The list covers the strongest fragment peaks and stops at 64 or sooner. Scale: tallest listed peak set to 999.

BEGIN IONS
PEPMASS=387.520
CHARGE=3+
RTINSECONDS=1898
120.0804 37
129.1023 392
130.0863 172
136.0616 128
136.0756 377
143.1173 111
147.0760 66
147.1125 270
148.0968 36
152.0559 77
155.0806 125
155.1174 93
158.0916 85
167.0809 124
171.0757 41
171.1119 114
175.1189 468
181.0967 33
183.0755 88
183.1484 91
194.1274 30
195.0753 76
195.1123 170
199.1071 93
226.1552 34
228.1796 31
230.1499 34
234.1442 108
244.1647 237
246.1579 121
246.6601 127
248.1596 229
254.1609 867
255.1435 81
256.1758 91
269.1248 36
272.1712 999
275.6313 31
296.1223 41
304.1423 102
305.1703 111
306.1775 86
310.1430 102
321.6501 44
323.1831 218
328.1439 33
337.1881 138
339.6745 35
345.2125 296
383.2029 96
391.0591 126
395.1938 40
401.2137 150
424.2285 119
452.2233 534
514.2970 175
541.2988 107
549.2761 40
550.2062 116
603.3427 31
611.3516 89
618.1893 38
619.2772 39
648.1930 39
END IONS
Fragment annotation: 175.1189 -> y1, 272.1712 -> y2, 401.2137 -> y3, 514.2970 -> y4, 611.3516 -> y5, 306.1775 -> y5(2+), 254.1609 -> b2, 550.2062 -> b4, 158.0916 -> y1-NH3, 255.1435 -> y2-NH3, 383.2029 -> y3-H2O, 323.1831 -> b3-H3PO4, 452.2233 -> b4-H3PO4, 549.2761 -> b5-H3PO4
Likeliest peptide: RPS[+79.9663]EPLEPR
Reliability: firm
Chemical formula: C46H78N15O18P
Monoisotopic mass: 1159.5387 Da
Cleavages seen: 6 of 8
Observed mass: 1159.538 Da
Order taken from the database: R1-P2, S3-E4

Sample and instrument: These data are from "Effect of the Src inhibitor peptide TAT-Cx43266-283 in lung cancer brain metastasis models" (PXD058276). Sample species: Mus musculus. Lysis in 8 M urea/HEPES with phosphatase inhibitors, reduction with DTT, alkylation with iodoacetamide, immobilized trypsin digestion, AssayMAP Bravo desalting and TiO2 phosphopeptide enrichment; LC-MS/MS on a Q Exactive. Proteins were subjected to digestion with trypsin. Instrument used: Q Exactive.